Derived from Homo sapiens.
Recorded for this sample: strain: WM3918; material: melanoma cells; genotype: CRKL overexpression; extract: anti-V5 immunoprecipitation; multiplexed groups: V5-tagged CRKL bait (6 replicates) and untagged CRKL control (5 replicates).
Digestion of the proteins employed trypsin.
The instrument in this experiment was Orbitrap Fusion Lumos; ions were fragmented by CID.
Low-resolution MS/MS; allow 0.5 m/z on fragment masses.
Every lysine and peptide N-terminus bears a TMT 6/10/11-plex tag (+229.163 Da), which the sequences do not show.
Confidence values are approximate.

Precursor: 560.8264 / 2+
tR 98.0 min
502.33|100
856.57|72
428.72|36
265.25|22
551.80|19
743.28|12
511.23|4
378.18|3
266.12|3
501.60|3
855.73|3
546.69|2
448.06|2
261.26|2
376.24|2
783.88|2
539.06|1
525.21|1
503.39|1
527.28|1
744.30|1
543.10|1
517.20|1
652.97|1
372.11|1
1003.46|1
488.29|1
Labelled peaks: 265.25 [y(2)]; 378.18 [y(3)]; 743.28 [b(5)]; 856.57 [b(6)]; 511.23 [b(3)-H2O]; 551.80 [precursor-H2O^2]; 744.30 [b(5)+i]
Rank 1: TTPDVIFV (likely, 70%)
Neutral mass: 1119.638 Da